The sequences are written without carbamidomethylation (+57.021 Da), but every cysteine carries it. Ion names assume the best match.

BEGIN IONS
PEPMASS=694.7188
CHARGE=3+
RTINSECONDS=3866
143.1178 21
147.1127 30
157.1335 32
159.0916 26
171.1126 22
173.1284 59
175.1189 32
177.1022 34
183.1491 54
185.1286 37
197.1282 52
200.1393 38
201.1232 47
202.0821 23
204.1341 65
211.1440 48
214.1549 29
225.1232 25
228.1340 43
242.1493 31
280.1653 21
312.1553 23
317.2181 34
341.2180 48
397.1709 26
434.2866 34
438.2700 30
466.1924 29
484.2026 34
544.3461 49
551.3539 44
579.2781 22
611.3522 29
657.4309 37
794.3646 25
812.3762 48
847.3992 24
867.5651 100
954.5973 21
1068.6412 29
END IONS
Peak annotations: 867.5651 y8 | 204.1341 y2 | 173.1284 int SI-CO | 183.1491 int PL-CO | 544.3461 y5 | 812.3762 b8-H2O | 341.2180 int LIN | 211.1440 int PL | 201.1232 int SI | 551.3539 int PLINL | 228.1340 int IN | 200.1393 int IN-CO | 185.1286 int LA | 657.4309 y6 | 434.2866 y8^2 | 317.2181 y3 | 484.2026 b5-NH3 | 157.1335 int LA-CO | 242.1493 b2 | 147.1127 y1 | 438.2700 int PLIN | 1068.6412 y10 | 214.1549 a2 | 397.1709 b4-NH3 | 225.1232 b2-NH3 | 202.0821 int NS | 171.1126 int LG | 143.1178 int LG-CO | 954.5973 y9
Likeliest peptide: QLGDSIESLANSPLINLIGK - probable, 90%
PTMs: none
Elemental formula: C91H156N24O31
Monoisotopic mass: 2081.1368 Da
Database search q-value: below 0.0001

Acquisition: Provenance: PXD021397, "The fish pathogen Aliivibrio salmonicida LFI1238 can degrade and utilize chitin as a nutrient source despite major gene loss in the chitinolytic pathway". Material from Aliivibrio salmonicida LFI1238 was analysed. Sample conditions: strain: LFI1238; medium: minimal medium with 1% beta-chitin as sole carbon source; time: mid-exponential phase. The proteins had been digested by trypsin. Recorded with HCD fragmentation (instrument: Q Exactive).